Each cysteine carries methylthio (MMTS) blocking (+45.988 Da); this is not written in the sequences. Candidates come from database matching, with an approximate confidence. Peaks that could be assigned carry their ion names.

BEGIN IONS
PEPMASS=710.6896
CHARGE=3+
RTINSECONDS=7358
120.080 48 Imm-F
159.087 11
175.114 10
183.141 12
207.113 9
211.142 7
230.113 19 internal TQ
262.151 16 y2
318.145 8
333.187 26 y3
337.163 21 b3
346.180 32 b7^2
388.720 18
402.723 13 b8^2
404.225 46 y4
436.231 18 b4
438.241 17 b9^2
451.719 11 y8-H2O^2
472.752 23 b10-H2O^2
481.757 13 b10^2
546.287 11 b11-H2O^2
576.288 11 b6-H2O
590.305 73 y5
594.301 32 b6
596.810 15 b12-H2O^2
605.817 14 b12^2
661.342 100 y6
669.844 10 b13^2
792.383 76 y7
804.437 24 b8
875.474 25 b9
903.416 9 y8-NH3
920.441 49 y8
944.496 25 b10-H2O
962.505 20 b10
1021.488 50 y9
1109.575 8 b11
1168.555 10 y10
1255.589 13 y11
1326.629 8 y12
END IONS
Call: AQHVGTPIASFTQMAWAASR
Match confidence: 99%
Not ruled out: none
Mods: none | Elemental formula: C94H144N28O27S | Error: -0.3 ppm | Intensity explained: 92% | Bonds covered: 15 of 19 | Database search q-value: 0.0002

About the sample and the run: The biological source of the sample is Heligmosomoides polygyrus bakeri. The study compares the excretory-secretory proteins of Heligmosomoides polygyrus bakeri fourth-stage larvae, males and females, that developed in mice with dextran sulphate sodium-induced colitis or in untreated control mice. Larvae were collected six days after infection, cultured by sex, and their secreted proteins identified by LC-MS/MS. Digested with trypsin. What were the spectra measured on? LTQ Orbitrap Elite.